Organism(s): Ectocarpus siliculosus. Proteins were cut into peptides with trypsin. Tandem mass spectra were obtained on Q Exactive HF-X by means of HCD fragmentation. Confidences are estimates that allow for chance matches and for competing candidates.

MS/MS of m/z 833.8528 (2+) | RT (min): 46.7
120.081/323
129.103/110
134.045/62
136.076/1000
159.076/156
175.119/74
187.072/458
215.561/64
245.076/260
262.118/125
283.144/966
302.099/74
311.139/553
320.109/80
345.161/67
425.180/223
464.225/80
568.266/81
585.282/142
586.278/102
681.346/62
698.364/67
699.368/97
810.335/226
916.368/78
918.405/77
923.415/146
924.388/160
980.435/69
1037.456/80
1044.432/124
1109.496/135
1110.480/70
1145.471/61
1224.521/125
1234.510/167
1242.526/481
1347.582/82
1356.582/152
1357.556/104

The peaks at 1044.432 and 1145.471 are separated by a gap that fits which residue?
The match is threonine (T): gap 101.039, residue mass 101.048.

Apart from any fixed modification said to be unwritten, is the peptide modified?
The answer is no.

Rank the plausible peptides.
YFNPTGAHSSGDIGED
Estimated confidence: 99%

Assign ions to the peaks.
136.076 is immonium Y | 283.144 is a2 | 311.139 is b2 | 1242.526 is y13 | 187.072 is int. GE | 120.081 is immonium F | 245.076 is y2-18 | 425.180 is b3 | 1234.510 is b12 | 159.076 is int. TG | 1356.582 is y14 | 1224.521 is y13-18 | 262.118 is int. FN | 1044.432 is y11 | 1347.582 is b13 | 464.225 is int. PTGAH | 320.109 is y3 | 916.368 is y9 | 302.099 is y3-18 | 134.045 is y1 | 1145.471 is y12

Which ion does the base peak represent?
At m/z 136.076 the ion is immonium Y, which denotes the immonium ion of tyrosine.

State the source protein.
UDP-glucose 4-epimerase (Esi_0132_0038, D8LEL5), residues 120 to 135.

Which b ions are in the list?
b2, b3, b12 and b13.

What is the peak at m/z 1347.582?
The peak at m/z 1347.582 is assigned to b13, which represents the first 13 residues (YFNPTGAHSSGDI), charge 1+.